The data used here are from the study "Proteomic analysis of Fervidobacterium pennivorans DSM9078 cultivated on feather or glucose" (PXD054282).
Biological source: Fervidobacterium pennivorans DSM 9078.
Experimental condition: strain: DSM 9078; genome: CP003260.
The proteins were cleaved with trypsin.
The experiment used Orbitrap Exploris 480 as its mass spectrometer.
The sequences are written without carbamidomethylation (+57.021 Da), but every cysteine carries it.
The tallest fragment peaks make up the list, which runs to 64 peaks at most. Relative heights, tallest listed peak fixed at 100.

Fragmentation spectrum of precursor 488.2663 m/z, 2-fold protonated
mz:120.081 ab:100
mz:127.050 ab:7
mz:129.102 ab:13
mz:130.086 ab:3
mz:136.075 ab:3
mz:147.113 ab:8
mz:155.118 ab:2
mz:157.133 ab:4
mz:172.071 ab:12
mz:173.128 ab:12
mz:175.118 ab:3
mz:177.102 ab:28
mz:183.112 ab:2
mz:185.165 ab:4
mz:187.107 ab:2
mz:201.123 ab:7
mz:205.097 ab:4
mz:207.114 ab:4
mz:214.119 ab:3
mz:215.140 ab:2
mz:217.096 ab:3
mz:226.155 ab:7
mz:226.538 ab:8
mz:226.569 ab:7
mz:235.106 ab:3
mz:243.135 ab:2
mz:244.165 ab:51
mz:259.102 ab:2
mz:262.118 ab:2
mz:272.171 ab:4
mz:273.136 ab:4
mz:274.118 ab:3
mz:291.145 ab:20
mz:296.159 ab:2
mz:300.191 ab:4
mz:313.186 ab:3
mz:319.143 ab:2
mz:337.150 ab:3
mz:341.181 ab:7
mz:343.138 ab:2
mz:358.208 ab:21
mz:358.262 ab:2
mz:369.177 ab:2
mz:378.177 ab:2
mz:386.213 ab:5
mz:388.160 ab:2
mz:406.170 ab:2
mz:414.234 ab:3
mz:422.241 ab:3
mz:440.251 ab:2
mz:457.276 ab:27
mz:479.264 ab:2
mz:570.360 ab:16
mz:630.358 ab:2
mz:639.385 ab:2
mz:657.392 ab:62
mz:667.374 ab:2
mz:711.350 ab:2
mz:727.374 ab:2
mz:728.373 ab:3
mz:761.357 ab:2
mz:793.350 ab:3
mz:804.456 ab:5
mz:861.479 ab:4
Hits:
1. GGGFSIVNPK - very strong
Calculated monoisotopic mass: 974.5185 Da; Precursor mass error: -0.5 ppm; Matched intensity: 84%; Bond coverage: 8 of 9; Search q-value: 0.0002; Species: Fervidobacterium pennivorans; Residues whose order the peaks leave open: none
Peak annotations:
147.113 → y1
244.165 → y2
358.208 → y3
457.276 → y4
570.360 → y5
657.392 → y6
804.456 → y7
861.479 → y8
172.071 → b3
319.143 → b4
406.170 → b5
129.102 → y1-H2O
130.086 → y1-NH3
226.155 → y2-H2O
341.181 → y3-NH3
440.251 → y4-NH3
639.385 → y6-H2O
422.241 → y8-H2O++
388.160 → b5-H2O
291.145 → a4
378.177 → a5
479.264 → parent-H2O++
173.128 → internal-SI-CO
177.102 → internal-GF-CO
183.112 → internal-SI-H2O
201.123 → internal-SI
205.097 → internal-GF
207.114 → internal-FS-CO
214.119 → internal-VN
217.096 → internal-FS-H2O
235.106 → internal-FS
262.118 → internal-GGF
300.191 → internal-SIV
414.234 → internal-SIVN
120.081 → immonium F